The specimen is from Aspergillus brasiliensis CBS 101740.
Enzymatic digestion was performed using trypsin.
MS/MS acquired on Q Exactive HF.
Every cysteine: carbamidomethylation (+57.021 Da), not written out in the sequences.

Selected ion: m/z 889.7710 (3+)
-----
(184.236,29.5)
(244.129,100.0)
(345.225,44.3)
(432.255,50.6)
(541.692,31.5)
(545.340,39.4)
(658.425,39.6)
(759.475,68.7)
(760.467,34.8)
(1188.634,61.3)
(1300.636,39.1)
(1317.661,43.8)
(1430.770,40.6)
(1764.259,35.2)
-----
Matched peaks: y3 +AVR 345.225 | y4 +S 432.255 | y5 +L 545.340 | y6 +I 658.425 | y7 +T 759.475 | y11 1188.634 | y12 +E 1317.661 | b3 +TAA 244.129 | y12-NH3 1300.636
Best hit: TAAISSEEEFTALEDNAETILSAVR
Probability correct: 90%
Formula: C113H183N29O45
Calculated mass: 2666.2923 Da
Measured neutral mass: 2666.291 Da
Order not shown by the fragments: T1-A3, I4-L13, D15-E18, A23-R25